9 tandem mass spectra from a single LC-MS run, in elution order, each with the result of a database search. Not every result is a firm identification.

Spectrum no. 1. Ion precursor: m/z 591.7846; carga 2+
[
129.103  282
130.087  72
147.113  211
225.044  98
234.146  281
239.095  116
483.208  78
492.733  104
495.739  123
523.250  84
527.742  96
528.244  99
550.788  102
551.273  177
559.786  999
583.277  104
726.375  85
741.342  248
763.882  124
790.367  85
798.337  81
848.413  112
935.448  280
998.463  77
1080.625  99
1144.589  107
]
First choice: not identified

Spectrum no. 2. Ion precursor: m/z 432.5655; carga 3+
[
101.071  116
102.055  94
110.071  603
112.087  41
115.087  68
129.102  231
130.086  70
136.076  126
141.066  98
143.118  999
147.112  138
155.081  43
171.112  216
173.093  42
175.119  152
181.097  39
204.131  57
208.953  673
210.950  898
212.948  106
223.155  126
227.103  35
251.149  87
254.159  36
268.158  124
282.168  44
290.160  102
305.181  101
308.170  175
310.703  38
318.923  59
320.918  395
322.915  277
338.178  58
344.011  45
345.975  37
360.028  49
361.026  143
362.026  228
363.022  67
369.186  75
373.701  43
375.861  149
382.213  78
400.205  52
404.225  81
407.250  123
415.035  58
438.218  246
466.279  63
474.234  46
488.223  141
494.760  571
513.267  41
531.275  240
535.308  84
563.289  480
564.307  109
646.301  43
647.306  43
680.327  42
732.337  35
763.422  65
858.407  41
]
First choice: GIHIAERDTQR (95%)
Share of listed intensity explained: 41%
What each peak is: 101.071 is Imm-Q; 102.055 is Imm-E; 110.071 is Imm-H; 112.087 is Imm-R-NH3; 143.118 is a2; 171.112 is b2; 175.119 is y1; 290.160 is b3-H2O; 308.170 is b3; 338.178 is y5 2+; 375.861 is y9 3+; 404.225 is y3; 438.218 is y7 2+; 494.760 is y8 2+; 563.289 is y9 2+; 858.407 is y7-NH3

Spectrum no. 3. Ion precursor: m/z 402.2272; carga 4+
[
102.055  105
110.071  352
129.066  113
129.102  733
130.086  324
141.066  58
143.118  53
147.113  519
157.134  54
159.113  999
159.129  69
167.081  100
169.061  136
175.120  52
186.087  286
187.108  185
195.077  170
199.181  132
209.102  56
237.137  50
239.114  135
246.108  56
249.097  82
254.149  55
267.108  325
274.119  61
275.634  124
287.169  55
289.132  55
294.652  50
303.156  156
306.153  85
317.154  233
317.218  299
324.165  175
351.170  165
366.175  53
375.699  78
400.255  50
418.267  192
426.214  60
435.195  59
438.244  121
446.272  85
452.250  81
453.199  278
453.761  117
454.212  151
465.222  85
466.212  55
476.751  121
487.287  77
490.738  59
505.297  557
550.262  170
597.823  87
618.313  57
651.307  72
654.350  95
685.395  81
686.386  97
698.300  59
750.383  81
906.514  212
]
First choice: not identified
Some peaks fit a peptide that may have been co-isolated: SVHEPM(+15.99)STGLK (3+), giving 147.113 is y1; 187.108 is b2; 317.218 is y3; 324.165 is b3; 418.267 is y4; 505.297 is y5; 550.262 is b5

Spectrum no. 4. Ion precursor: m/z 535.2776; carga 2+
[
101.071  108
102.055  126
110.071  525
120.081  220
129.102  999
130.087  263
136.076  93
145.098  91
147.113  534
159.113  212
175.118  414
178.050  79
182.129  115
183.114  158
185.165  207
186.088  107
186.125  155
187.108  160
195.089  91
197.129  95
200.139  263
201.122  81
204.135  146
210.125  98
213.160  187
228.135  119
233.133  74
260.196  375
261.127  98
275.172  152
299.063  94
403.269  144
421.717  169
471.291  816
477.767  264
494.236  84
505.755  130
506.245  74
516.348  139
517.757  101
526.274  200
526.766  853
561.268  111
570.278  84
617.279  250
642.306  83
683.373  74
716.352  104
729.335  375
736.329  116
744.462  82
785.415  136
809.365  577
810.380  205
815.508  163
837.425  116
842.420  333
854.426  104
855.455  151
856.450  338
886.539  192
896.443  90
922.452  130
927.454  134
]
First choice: QVISDWHGK (75%)
What each peak is: 101.071 is a1; 110.071 is Imm-H; 129.102 is y1-H2O; 130.087 is y1-NH3; 147.113 is y1; 186.125 is y2-H2O; 187.108 is y2-NH3; 200.139 is a2; 204.135 is y2; 210.125 is b2-H2O; 228.135 is b2; 421.717 is y7 2+; 526.274 is parent-H2O 2+; 526.766 is parent-NH3 2+; 642.306 is y5; 729.335 is y6; 842.420 is y7

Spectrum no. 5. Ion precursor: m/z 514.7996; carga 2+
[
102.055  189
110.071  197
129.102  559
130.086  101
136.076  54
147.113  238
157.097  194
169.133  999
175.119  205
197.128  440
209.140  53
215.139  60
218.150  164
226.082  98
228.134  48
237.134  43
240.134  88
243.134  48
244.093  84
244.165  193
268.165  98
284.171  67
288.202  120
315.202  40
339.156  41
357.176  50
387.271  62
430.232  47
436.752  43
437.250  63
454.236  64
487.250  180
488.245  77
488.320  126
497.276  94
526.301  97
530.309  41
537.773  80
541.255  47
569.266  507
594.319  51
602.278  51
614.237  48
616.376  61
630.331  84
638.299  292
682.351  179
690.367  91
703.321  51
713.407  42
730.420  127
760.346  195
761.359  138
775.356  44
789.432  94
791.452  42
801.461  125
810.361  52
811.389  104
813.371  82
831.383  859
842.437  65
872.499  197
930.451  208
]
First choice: GVAGTLFVHK (70%)
What each peak is: 110.071 is Imm-H; 129.102 is a2; 130.086 is y1-NH3; 147.113 is y1; 157.097 is b2; 228.134 is b3; 284.171 is y2; 436.752 is y8 2+; 530.309 is y4; 801.461 is y7; 872.499 is y8
Probably co-isolated: REPADIENQTVIR (3+), giving 175.119 is y1; 288.202 is y2; 387.271 is y3; 488.320 is y4; 569.266 is b5; 616.376 is y5; 682.351 is b6; 730.420 is y6; 811.389 is b7

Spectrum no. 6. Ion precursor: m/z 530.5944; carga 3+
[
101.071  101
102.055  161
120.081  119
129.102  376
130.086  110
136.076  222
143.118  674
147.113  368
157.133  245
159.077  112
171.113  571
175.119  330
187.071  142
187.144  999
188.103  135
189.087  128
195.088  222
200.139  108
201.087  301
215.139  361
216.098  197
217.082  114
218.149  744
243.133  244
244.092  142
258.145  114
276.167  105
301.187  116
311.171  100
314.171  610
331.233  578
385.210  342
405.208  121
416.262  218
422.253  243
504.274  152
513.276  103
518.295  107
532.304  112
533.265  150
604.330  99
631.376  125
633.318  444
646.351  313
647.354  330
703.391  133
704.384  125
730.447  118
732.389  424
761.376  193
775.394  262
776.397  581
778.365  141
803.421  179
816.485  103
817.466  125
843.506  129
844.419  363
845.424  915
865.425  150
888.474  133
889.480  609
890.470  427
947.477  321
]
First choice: unknown
Some peaks fit a peptide that may have been co-isolated: LGSAVESLER (2+), giving 171.113 is b2; 175.119 is y1; 258.145 is b3; 504.274 is y4; 633.318 is y5; 732.389 is y6; 803.421 is y7; 947.477 is y9

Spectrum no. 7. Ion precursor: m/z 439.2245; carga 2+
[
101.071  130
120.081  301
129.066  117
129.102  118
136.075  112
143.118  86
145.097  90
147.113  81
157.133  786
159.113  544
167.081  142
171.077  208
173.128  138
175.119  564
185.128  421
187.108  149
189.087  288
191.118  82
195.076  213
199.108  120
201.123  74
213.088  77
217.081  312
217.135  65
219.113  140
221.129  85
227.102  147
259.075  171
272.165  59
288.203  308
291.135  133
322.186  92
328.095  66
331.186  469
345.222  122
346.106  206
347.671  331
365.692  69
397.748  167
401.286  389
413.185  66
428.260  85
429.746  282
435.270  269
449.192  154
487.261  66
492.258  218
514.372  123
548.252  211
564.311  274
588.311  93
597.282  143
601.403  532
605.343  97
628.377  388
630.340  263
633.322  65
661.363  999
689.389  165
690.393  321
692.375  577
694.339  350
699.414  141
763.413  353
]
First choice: TDPEIFR (80%)
What each peak is: 120.081 is Imm-F; 175.119 is y1; 189.087 is a2; 217.081 is b2; 322.186 is y2; 331.186 is y5 2+; 435.270 is y3; 564.311 is y4; 661.363 is y5
Probably co-isolated: LASLM(+15.99)GIR (2+), giving 185.128 is b2; 288.203 is y2; 345.222 is y3; 492.258 is y4; 605.343 is y5; 692.375 is y6; 763.413 is y7

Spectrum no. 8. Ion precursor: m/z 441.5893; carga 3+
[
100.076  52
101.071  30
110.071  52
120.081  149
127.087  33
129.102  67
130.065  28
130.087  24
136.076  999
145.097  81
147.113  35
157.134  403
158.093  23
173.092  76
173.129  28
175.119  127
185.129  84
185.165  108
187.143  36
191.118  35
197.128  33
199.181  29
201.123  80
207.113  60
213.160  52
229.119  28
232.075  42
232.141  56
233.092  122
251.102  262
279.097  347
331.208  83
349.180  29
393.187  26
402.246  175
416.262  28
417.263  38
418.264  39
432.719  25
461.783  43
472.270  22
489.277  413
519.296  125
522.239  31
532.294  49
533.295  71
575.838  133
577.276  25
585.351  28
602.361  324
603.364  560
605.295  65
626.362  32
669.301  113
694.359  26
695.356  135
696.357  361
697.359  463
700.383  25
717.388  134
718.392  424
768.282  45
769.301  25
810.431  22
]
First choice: ATLDVLLEHRR (75%)
What each peak is: 110.071 is Imm-H; 145.097 is a2; 158.093 is y1-NH3; 173.092 is b2; 175.119 is y1; 461.783 is y7 2+; 519.296 is y8 2+; 575.838 is y9 2+; 626.362 is y10 2+
Probably co-isolated: YDLSAVGR (2+), giving 232.141 is y2; 279.097 is b2; 331.208 is y3; 402.246 is y4; 489.277 is y5; 602.361 is y6; 717.388 is y7

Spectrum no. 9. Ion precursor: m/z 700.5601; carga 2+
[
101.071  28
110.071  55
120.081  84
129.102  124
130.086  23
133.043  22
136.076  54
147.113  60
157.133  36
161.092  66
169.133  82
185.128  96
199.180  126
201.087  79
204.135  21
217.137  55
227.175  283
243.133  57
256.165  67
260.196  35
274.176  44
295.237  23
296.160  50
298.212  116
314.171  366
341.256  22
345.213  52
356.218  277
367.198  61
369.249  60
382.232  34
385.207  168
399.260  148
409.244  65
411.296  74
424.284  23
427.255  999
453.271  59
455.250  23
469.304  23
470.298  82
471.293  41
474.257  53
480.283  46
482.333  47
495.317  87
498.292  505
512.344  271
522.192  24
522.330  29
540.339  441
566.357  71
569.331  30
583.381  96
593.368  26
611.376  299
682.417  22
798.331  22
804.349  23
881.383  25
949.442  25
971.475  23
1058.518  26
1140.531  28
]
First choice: not identified

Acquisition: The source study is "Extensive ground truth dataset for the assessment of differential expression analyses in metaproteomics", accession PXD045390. Protease: trypsin. Instrument: Orbitrap Exploris 480; fragmentation: HCD.